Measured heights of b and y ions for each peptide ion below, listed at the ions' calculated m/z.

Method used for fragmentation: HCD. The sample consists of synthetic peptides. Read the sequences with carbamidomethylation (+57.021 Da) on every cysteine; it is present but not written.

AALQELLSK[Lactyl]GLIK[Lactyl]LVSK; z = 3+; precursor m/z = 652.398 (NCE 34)
143.081	15	b2
147.113	14	y1
234.145	35	y2
256.166	10	b3
333.213	24	y3
380.252	12	y6^2
384.224	8	b4
446.297	24	y4
513.267	24	b5
626.351	19	b6
646.413	72	y5
739.435	10	b7
759.497	63	y6
872.582	19	y7
929.603	100	y8
1083.604	8	b10
1129.719	11	y9
1216.751	9	y10

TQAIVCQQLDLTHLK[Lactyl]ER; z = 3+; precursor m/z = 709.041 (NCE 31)
175.119	57	y1
230.114	100	b2
301.151	77	b3
304.162	12	y2
414.235	16	b4
428.238	8	y6^2
504.278	21	y3
513.303	5	b5
598.835	4	y9^2
617.362	27	y4
662.865	5	y10^2
673.334	11	b6
726.894	5	y11^2
754.421	26	y5
801.392	1	b7
806.909	3	y12^2
855.468	12	y6
968.552	11	y7
1042.535	2	b9
1083.579	23	y8
1196.663	10	y9
1324.722	8	y10
1452.781	2	y11

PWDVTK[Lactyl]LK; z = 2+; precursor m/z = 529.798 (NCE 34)
147.113	23	y1
260.197	18	y2
284.139	36	b2
399.166	30	b3
460.313	21	y3
561.361	34	y4
599.282	5	b5
660.429	31	y5
775.456	100	y6
912.483	5	b7
961.535	82	y7

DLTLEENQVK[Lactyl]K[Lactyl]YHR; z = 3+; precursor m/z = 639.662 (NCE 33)
175.119	42	y1
229.118	52	b2
312.178	35	y2
330.166	25	b3
338.182	3	y4^2
438.240	8	y5^2
475.241	46	y3
487.775	4	y6^2
551.804	4	y7^2
608.825	18	y8^2
673.347	24	y9^2
675.357	52	y4
737.868	36	y10^2
794.410	24	y11^2
815.378	3	b7
844.934	24	y12^2
875.473	100	y5
974.542	47	y6
1102.600	19	y7
1216.643	21	y8
1345.686	15	y9
1474.729	10	y10

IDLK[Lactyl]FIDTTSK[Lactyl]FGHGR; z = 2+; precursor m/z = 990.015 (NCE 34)
175.119	11	y1
229.118	23	b2
232.140	16	y2
342.202	14	b3
369.199	8	y3
426.221	24	y4
542.318	18	b4
573.289	23	y5
689.387	13	b5
719.360	4	y12^2
773.405	10	y6
802.471	2	b6
819.418	4	y13^2
860.437	24	y7
875.960	4	y14^2
933.473	2	y15^2
961.485	29	y8
1062.533	60	y9
1177.560	100	y10
1290.644	81	y11
1437.712	97	y12
1637.828	11	y13

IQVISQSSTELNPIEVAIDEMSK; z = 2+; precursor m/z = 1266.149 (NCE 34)
147.113	9	y1
234.145	11	y2
242.150	100	b2
341.218	72	b3
365.185	12	y3
454.302	9	b4
494.228	12	y4
541.334	4	b5
609.255	20	y5
722.339	14	y6
756.425	3	b7
793.376	35	y7
892.444	16	y8
1021.487	14	y9
1134.571	2	y10
1231.624	41	y11
1345.667	12	y12
1458.751	7	y13
1862.905	4	y17

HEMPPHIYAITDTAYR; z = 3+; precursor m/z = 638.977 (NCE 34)
175.119	15	y1
248.105	3	b4^2
267.109	17	b2
296.631	3	b5^2
338.182	2	y2
365.160	100	b6^2
398.149	11	b3
409.219	2	y3
420.217	1	y7^2
421.703	25	b7^2
495.202	12	b4
503.234	12	b8^2
510.267	28	y4
538.753	12	b9^2
592.255	39	b5
625.294	10	y5
662.338	5	y11^2
703.332	3	b12^2
710.865	2	y12^2
726.342	28	y6
729.314	20	b6
759.391	14	y13^2
839.426	24	y7
842.398	2	b7
910.463	39	y8
1073.526	73	y9
1186.610	20	y10
1323.669	3	y11
1420.722	6	y12

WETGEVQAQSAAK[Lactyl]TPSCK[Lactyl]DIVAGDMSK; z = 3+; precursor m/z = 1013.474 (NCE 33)
147.113	17	y1
234.145	31	y2
269.121	10	y5^2
316.129	27	b2
365.185	34	y3
417.177	8	b3
474.198	6	b4
480.212	15	y4
537.234	47	y5
603.241	16	b5
608.271	100	y6
702.309	22	b6
707.339	73	y7
820.423	34	y8
830.368	19	b7
872.413	25	b16^2
901.405	18	b8
935.450	52	y9
1029.464	14	b9
1135.566	24	y10
1187.533	8	b11
1258.570	23	b12
1743.818	4	b16

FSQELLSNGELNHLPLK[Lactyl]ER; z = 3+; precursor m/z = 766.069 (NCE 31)
175.119	27	y1
235.108	13	b2
304.162	5	y2
357.711	1	y5^2
363.166	10	b3
482.782	2	y7^2
492.209	20	b4
504.278	9	y3
539.804	10	y8^2
596.346	10	y9^2
605.293	10	b5
617.362	4	y4
689.378	17	y11^2
714.414	100	y5
746.399	24	y12^2
789.915	77	y13^2
827.499	27	y6
846.457	50	y14^2
902.999	24	y15^2
964.557	16	y7
967.521	22	y16^2
1031.550	3	y17^2
1075.066	9	y18^2
1078.600	13	y8
1191.684	5	y9
1320.727	1	y10
1377.749	2	y11
1491.791	2	y12
1578.823	2	y13
1804.992	1	y15

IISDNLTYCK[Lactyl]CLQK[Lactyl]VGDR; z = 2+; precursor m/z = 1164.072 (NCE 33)
175.119	100	y1
227.175	22	b2
347.167	82	y3
446.236	50	y4
543.277	15	b5
646.352	48	y5
656.361	9	b6
774.410	29	y6
887.495	32	y7

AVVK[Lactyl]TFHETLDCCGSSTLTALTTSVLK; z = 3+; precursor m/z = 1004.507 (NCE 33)
147.113	13	y1
171.113	34	b2
260.197	19	y2
270.181	10	b3
286.176	2	b5^2
359.265	9	y3
446.297	19	y4
470.297	10	b4
543.285	6	b9^2
547.345	23	y5
571.345	6	b5
599.827	3	b10^2
648.393	40	y6
657.340	13	b11^2
718.413	3	b6
761.477	42	y7
832.514	49	y8
855.472	14	b7
933.562	100	y9
984.515	25	b8
1046.646	38	y10
1085.563	35	b9
1147.554	7	y21^2
1147.693	37	y11
1182.564	3	b21^2
1198.647	29	b10
1234.725	39	y12
1313.674	54	b11
1321.757	16	y13
1371.670	47	y24^2
1378.779	24	y14

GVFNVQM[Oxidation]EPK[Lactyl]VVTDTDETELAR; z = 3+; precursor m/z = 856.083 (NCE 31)
175.119	62	y1
246.156	11	y2
304.166	18	b3
359.240	16	y3
417.204	2	y7^2
418.208	17	b4
467.727	2	y8^2
488.283	26	y4
517.277	28	b5
525.241	10	y9^2
589.330	43	y5
609.795	7	b10^2
645.336	11	b6
659.329	2	b11^2
718.373	29	y6
759.387	8	b13^2
792.371	10	b7
816.901	9	b14^2
823.418	14	y14^2
833.400	43	y7
887.939	1	y15^2
921.413	24	b8
924.938	4	b16^2
934.448	41	y8
1018.466	2	b9
1049.475	67	y9
1104.504	5	b19^2
1150.522	100	y10
1205.576	1	y20^2
1218.582	13	b10
1249.591	33	y11
1317.651	10	b11
1348.659	18	y12
1645.828	1	y14

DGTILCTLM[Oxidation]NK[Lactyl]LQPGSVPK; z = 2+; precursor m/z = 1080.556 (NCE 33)
147.113	11	y1
244.166	73	y2
274.103	30	b3
343.234	8	y3
387.187	13	b4
487.287	5	y5
500.271	5	b5
584.340	100	y6
712.399	10	y7
825.483	11	y8
1025.599	5	y9
1139.642	8	y10